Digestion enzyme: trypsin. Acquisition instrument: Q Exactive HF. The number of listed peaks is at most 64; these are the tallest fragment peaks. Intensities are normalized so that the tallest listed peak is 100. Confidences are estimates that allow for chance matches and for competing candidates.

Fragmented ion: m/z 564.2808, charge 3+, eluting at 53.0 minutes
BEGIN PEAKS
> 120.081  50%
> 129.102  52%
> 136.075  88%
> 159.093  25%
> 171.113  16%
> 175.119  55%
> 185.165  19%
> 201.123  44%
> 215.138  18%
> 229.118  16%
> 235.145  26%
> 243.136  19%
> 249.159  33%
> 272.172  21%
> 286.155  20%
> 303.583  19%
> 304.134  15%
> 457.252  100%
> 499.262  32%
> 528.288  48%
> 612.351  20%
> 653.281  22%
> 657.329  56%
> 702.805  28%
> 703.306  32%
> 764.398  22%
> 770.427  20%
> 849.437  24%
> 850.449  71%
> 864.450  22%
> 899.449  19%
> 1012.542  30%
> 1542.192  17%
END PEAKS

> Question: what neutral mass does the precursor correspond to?
Evaluating 3 × (m/z − 1.00728) gives 1689.821 Da.

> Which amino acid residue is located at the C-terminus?
Residue: arginine (R).

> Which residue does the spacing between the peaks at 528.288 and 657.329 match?
Observed 129.041, residue mass 129.043, matched to glutamate (E).

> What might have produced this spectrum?
VEYTLGEELEAPGQR
Estimated confidence: 0.99

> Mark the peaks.
- 136.075: imm Y
- 171.113: int LG
- 175.119: y1
- 201.123: a2
- 215.138: int TL
- 229.118: b2
- 243.136: int EL
- 286.155: y2-NH3
- 457.252: y4
- 528.288: y5
- 657.329: y6
- 899.449: y8

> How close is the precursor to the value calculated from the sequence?
The error is -0.2 ppm relative to the theoretical m/z of 564.2809.

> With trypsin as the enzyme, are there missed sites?
Missed sites: 0.

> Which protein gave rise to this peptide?
Eukaryotic translation initiation factor 4 gamma 1 (EIF4G1, F1MX04), residues 1429 to 1443.